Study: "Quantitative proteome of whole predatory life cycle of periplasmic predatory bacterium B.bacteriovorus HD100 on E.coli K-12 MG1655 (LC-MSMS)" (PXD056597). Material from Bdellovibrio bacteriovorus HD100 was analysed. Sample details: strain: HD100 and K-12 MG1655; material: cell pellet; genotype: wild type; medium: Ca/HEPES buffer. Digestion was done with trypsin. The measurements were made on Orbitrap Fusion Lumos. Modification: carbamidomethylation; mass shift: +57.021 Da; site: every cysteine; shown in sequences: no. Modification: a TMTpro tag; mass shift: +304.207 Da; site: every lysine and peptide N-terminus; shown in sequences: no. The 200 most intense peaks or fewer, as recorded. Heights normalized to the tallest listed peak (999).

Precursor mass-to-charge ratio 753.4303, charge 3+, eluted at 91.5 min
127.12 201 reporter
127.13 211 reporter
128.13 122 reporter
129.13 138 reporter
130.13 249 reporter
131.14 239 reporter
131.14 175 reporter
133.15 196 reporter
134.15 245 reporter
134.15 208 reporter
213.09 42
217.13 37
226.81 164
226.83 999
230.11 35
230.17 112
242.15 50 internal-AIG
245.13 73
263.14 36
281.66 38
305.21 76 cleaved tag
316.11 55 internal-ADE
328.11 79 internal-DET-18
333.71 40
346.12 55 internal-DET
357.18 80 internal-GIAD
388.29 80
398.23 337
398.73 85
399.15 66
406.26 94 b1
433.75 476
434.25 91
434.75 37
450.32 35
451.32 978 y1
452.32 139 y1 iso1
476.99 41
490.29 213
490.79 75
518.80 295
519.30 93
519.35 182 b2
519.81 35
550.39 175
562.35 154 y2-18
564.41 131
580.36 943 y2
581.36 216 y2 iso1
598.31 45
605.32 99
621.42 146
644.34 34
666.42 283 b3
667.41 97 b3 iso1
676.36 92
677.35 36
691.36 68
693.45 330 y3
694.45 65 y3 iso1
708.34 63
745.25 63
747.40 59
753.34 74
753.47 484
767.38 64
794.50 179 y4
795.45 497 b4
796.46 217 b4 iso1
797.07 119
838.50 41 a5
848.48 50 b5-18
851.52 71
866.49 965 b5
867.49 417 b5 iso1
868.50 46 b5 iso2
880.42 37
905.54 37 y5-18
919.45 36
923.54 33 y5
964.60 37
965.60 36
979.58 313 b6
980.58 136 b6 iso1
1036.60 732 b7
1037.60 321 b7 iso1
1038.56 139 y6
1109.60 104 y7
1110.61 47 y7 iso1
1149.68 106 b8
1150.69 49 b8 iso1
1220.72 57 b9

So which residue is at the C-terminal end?
The residue is lysine (K).

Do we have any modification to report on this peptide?
Negative.

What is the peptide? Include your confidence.
TLFEAIGIADETIEK (0.99)

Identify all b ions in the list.
b1, b2, b3, b4, b5, b6, b7, b8 and b9.

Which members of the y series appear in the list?
y1, y2, y3, y4, y5, y6 and y7.

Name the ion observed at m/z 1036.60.
The identity of the m/z 1036.60 peak is b7: the first 7 residues (TLFEAIG), charge 1+.

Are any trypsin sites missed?
Count: 0.